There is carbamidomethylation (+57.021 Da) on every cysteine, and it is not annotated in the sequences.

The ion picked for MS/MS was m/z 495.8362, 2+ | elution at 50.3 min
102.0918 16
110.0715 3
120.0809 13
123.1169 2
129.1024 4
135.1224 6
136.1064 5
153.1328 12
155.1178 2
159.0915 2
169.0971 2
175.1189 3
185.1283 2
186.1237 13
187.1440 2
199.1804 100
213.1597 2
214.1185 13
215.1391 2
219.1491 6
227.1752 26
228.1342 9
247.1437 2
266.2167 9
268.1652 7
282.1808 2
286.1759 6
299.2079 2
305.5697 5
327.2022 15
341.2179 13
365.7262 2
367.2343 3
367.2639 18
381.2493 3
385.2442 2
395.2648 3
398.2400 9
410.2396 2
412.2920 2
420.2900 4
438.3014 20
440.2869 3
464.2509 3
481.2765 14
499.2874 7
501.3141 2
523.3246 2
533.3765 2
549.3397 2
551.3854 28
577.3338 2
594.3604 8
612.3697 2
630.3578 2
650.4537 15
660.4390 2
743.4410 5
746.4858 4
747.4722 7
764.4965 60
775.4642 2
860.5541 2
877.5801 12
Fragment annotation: 153.1328 is y1, 266.2167 is y2, 367.2639 is y3, 438.3014 is y4, 551.3854 is y5, 650.4537 is y6, 764.4965 is y7, 877.5801 is y8, 227.1752 is b2, 341.2179 is b3, 440.2869 is b4, 135.1224 is y1-H2O, 136.1064 is y1-NH3, 420.2900 is y4-H2O, 533.3765 is y5-H2O, 746.4858 is y7-H2O, 747.4722 is y7-NH3, 860.5541 is y8-NH3, 199.1804 is a2, 412.2920 is a4, 185.1283 is int LA, 186.1237 is int NV-CO, 187.1440 is int TI-CO, 213.1597 is int VL, 214.1185 is int NV, 215.1391 is int TI, 228.1342 is int LN, 268.1652 is int LAT-H2O, 286.1759 is int LAT, 327.2022 is int LNV, 385.2442 is int VLAT, 398.2400 is int NVLA
Proposed peptides:
1) LLNVLATIK(+6)	99%
PTMs: a heavy SILAC label on K9 | Molecular formula: C40[13C]6H85N11O12 | Theoretical neutral mass: 989.6580 Da | Cleavages seen: 8 of 8 | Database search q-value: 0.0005 | From protein: Glycosaminoglycan xylosylkinase (Fam20b, Q8VCS3) | Protein positions: 379-387 | Protein's organism: Mus musculus | Precursor neutral mass: 989.658 Da

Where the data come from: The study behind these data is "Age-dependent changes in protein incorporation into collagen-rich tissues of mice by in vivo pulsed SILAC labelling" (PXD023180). The sample under study is from Mus musculus. Bone/cartilage: DTT/IAA, 4 M GuHCl, trypsin; plasma and cryomilled skin: urea/SDS extraction, methanol/chloroform precipitation, trypsin; C18 SPE. Nano-LC (50 cm EASY-Spray, 60 min gradient) on Orbitrap Fusion Lumos or Q Exactive HF. Conditions of this sample: treatment: pulsed SILAC heavy lysine diet. Peptides were produced with trypsin as the protease. Fragmented using HCD.